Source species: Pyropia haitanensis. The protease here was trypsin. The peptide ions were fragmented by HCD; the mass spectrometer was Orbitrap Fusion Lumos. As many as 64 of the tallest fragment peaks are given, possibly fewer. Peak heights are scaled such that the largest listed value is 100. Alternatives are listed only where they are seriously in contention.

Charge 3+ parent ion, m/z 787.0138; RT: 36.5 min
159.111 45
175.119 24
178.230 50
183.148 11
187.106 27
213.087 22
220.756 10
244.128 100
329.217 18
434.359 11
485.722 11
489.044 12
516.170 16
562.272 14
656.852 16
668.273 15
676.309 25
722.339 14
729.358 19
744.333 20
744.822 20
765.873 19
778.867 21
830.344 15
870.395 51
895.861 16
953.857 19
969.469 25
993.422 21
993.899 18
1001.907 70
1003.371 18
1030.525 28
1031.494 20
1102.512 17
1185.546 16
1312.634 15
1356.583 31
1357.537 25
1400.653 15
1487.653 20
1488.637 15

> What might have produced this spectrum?
SVGLPDMGDMGNSEVGHNAMGAGR
Confidence in the match: very high, 99%

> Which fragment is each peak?
159.11 a2; 175.12 y1; 187.11 b2; 213.09 internal PD; 244.13 b3; 516.17 internal PDMGD; 562.27 y6; 676.31 y7; 744.33 y15++; 830.34 y17++; 870.40 y9; 895.86 y18++; 969.47 y10; 1001.91 y20++; 1185.55 y12; 1356.58 y14; 1487.65 y15